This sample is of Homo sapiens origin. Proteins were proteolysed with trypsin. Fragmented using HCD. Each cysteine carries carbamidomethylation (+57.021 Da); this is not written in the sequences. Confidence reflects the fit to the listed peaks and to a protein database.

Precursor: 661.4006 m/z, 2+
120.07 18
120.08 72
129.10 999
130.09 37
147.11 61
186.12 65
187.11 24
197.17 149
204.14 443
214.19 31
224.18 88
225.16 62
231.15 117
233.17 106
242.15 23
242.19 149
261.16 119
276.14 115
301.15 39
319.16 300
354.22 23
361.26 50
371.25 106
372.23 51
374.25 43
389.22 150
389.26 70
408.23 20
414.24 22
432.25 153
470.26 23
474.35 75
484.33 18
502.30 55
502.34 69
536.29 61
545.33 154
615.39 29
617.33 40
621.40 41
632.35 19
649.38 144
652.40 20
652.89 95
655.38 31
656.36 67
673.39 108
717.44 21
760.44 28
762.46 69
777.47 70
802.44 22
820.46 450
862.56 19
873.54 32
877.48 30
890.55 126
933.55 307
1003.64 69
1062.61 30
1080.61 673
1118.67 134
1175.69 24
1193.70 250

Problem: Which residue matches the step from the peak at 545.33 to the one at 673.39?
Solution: The gap equals 128.06 and corresponds to glutamine (Q), which has a residue mass of 128.06.

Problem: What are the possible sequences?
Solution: KLFIFQLIDGK (confident, 99%)

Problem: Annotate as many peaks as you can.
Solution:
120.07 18 none
120.08 72 imm(F)
129.10 999 y1-H2O
130.09 37 y1-NH3
147.11 61 y1
186.12 65 y2-H2O
187.11 24 y2-NH3
197.17 149 none
204.14 443 y2
214.19 31 a2
224.18 88 b2-H2O
225.16 62 b2-NH3
231.15 117 none
233.17 106 int(LF-CO)
242.15 23 int(QL)
242.19 149 b2
261.16 119 int(LF)
276.14 115 int(FQ)
301.15 39 y3-H2O
319.16 300 y3
354.22 23 none
361.26 50 a3
371.25 106 b3-H2O
372.23 51 b3-NH3
374.25 43 int(LFI)
389.22 150 int(IFQ)
389.26 70 b3
408.23 20 int(FIF)
414.24 22 y4-H2O
432.25 153 y4
470.26 23 int(QLID)
474.35 75 none
484.33 18 b4-H2O
502.30 55 int(IFQL)
502.34 69 b4
536.29 61 int(FIFQ)
545.33 154 y5
615.39 29 none
617.33 40 none
621.40 41 none
632.35 19 none
649.38 144 none
652.40 20 p-H2O 2+
652.89 95 p-NH3 2+
655.38 31 y6-H2O
656.36 67 y6-NH3
673.39 108 y6
717.44 21 none
760.44 28 b6-NH3
762.46 69 none
777.47 70 b6
802.44 22 y7-H2O
820.46 450 y7
862.56 19 a7
873.54 32 none
877.48 30 none
890.55 126 b7
933.55 307 y8
1003.64 69 b8
1062.61 30 y9-H2O
1080.61 673 y9
1118.67 134 b9
1175.69 24 b10
1193.70 250 y10

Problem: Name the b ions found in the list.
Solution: b2, b3, b4, b6, b7, b8, b9 and b10.